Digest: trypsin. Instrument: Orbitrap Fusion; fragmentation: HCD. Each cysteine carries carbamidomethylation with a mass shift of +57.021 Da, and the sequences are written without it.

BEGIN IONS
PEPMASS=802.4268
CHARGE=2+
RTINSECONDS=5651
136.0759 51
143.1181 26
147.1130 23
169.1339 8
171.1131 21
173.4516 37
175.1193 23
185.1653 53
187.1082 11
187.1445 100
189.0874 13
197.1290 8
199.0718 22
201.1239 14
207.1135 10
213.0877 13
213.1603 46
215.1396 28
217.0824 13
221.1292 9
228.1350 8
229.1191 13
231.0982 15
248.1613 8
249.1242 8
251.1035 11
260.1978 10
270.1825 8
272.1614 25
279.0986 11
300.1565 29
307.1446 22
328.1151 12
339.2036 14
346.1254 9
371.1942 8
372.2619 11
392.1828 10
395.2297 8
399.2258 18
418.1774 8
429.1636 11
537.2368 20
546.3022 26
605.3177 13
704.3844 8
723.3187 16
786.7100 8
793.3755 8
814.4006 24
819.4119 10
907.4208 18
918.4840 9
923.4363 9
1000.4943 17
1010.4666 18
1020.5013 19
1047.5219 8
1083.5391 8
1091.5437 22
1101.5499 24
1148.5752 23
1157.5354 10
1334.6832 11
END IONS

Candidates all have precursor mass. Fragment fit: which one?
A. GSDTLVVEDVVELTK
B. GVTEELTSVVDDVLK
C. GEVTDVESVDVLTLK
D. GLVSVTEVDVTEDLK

The answer is GLVSVTEVDVTEDLK, option D. The counts of b and y ions that match are 2 for A, 2 for B, 2 for C and 11 for D.

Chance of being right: 99%
Annotated peaks: a2 143.1181, y1 147.1130, b2 171.1131, y2 260.1978, b3 270.1825, b4-H2O 339.2036, y5 605.3177, y6 704.3844, y7 819.4119, y8 918.4840, y9 1047.5219, y10 1148.5752, y12 1334.6832